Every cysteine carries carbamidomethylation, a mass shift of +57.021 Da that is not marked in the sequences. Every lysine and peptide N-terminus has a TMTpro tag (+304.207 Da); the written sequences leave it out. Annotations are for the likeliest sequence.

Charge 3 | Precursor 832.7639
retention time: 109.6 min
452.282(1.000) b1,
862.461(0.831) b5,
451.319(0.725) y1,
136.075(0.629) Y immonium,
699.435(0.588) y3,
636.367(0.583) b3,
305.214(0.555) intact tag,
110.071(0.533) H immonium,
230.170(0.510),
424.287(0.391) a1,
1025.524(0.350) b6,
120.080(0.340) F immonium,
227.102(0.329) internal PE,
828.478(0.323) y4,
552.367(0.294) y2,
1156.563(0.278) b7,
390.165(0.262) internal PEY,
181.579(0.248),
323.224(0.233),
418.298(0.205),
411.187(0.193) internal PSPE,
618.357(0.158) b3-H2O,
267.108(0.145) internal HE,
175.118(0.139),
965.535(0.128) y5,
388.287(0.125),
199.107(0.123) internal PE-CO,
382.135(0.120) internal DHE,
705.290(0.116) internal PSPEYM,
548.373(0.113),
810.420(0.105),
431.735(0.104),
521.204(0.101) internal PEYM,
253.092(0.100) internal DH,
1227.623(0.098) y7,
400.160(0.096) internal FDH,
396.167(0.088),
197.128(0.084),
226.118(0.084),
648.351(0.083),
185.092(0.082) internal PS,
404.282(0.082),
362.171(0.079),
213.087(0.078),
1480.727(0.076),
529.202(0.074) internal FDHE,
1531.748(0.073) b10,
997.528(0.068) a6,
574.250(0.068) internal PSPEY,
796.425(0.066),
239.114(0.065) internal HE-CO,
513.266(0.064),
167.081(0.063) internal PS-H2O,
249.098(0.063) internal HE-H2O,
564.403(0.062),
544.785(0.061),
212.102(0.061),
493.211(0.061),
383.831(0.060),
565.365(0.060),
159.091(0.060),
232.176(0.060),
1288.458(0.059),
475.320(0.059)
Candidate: FPSPEYMIFDHEFTK 99%
Elemental formula: C106[13C]14H172N20[15N]4O31S
Precursor error: +0.3 ppm
Explained intensity: 76%
Backbone bonds with an ion: 11 of 14
Source protein: General vesicular transport factor p115 (Uso1, Q9Z1Z0)
Protein's organism: Mus musculus
Measured neutral mass: 2495.270 Da
Cleavage: one end was not made by the enzyme
Stretches of unproven order: P2-S3, P4-E5, F9-D10

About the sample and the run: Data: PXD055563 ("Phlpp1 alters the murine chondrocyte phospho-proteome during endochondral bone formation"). Origin (species): Mus musculus. Conditions of this sample: material: chondrocytes; extract: total protein (unenriched); fraction: 09. Digestion protease: trypsin. Tandem mass spectra were obtained on Orbitrap Fusion Lumos.